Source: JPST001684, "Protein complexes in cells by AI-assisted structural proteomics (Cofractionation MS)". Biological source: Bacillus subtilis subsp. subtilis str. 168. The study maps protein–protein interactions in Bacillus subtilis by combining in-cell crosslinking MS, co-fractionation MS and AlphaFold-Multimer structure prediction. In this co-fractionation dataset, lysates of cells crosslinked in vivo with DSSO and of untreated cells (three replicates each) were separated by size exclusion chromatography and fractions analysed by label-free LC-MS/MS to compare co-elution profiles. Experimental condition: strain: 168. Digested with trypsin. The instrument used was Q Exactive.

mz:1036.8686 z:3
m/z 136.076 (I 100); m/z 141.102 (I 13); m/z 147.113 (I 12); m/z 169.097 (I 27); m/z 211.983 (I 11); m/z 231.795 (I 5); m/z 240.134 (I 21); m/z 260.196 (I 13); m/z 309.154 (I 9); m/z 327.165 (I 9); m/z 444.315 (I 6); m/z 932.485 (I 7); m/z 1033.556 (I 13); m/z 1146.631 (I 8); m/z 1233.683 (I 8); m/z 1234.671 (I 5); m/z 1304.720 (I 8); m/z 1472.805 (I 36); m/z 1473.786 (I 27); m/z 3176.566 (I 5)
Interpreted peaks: 136.076: imm(Y), 1472.805: y14, 169.097: AP internal, 240.134: APA internal, 260.196: y2, 141.102: AP-28 internal, 1033.556: y9, 147.113: y1, 327.165: PAAS internal, 1304.720: y12, 1146.631: y10, 1233.683: y11, 444.315: y4
Rank 1: GGGEIVNLLGNGSAYYAPAASLTEMVEAILK
Est. probability: 90%
Mods: none
Share of listed intensity explained: 80%
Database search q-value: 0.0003
Protein match: Malate dehydrogenase (mdh, P49814)
Position in protein: 217-247
Neutral mass: 3107.584 Da
Order not shown by the fragments: G1-A17, P18-A19, T23-E27, A28-I29